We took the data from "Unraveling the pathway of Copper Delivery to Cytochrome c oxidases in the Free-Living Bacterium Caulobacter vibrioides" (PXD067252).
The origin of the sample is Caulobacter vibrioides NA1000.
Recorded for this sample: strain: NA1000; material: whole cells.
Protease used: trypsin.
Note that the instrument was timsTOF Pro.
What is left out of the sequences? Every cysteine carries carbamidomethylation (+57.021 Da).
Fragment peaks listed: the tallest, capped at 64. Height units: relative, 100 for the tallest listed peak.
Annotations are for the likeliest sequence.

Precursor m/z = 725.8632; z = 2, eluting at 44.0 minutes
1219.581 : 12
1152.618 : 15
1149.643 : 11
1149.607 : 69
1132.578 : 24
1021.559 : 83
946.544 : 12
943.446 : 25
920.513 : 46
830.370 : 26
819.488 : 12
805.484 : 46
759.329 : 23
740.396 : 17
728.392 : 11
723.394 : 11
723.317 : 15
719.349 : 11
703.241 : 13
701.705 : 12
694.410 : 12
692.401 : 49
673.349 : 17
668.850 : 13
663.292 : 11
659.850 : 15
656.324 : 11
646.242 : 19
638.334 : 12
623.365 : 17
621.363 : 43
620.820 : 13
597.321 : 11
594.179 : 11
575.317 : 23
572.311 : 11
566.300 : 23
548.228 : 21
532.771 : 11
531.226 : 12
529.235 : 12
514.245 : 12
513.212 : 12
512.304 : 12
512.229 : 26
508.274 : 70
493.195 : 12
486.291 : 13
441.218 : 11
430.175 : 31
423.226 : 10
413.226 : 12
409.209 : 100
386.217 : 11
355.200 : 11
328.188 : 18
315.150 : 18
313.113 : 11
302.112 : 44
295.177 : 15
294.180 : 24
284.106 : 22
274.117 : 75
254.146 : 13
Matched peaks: 294.180 y2+ +FK, 409.209 y3+ +D, 508.274 y4+ +V, 621.363 y5+ +I, 692.401 y6+ +A, 805.484 y7+ +I, 920.513 y8+ +D, 1021.559 y9+ +T, 1149.607 y10+ +Q, 575.317 y10++, 302.112 b2+ +DW, 430.175 b3+ +Q, 531.226 b4+ +T, 646.242 b5+ +D, 759.329 b6+ +I, 830.370 b7+ +A, 943.446 b8+ +I, 1132.578 y10-NH3+, 566.300 y10-H2O++, 659.850 y11-NH3++, 284.106 b2-H2O+, 513.212 b4-H2O+, 274.117 a2+, 328.188 internal IVD
Candidates:
#1 DWQTDIAIVDFK: 99%
Error: -1.5 ppm; Organism: Caulobacter vibrioides; Observed mass: 1449.712 Da